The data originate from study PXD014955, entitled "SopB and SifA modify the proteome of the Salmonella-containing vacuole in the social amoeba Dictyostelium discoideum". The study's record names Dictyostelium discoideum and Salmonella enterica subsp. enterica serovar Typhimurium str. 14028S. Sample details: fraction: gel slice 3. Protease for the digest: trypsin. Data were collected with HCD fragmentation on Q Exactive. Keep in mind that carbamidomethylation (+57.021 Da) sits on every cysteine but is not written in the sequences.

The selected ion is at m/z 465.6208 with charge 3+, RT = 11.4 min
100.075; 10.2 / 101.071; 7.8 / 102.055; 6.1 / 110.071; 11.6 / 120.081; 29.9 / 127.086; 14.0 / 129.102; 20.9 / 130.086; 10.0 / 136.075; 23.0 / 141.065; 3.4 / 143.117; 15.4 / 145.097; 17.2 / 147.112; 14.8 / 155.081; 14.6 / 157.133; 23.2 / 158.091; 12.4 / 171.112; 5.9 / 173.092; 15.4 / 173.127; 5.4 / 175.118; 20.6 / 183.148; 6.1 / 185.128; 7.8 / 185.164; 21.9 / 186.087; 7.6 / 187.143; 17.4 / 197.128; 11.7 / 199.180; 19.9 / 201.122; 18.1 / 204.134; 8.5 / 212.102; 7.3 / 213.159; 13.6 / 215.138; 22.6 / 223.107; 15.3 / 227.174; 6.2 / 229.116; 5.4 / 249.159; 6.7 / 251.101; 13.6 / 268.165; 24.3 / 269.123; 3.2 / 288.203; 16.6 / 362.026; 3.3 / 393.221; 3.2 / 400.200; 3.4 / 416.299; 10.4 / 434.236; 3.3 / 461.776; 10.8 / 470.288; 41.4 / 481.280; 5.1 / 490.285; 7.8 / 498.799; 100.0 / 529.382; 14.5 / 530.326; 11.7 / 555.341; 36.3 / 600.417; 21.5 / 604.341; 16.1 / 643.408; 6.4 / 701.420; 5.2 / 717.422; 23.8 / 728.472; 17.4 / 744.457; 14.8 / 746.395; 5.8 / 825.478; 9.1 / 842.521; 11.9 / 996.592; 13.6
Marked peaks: 498.799 y9++; 470.288 y8++; 555.341 y10++; 268.165 b3-H2O; 157.133 int(AL-CO); 215.138 int(TI); 600.417 y5; 175.118 y1; 199.180 int(II-CO); 187.143 int(TI-CO); 728.472 y6; 145.097 a2; 288.203 y2; 173.092 b2; 143.117 int(IG-CO); 155.081 b2-H2O; 529.382 y4; 996.592 y9; 158.091 y1-NH3; 842.521 y7; 197.128 int(TI-H2O); 461.776 y8-NH3++; 416.299 y3; 101.071 immonium Q; 185.128 int(AL); 490.285 y9-NH3++; 212.102 int(PN); 227.174 int(II); 171.112 int(IG); 269.123 int(GPN)
Possible identities: {"ATIIGPNQALKLR": "very high"}
Modifications: none
Molecular formula: C62H111N19O17
Mass error: +0.0 ppm
Bond coverage: 11 of 12
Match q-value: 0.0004
Protein: Major vault protein alpha (mvpA, P34118)
Precursor neutral mass: 1393.841 Da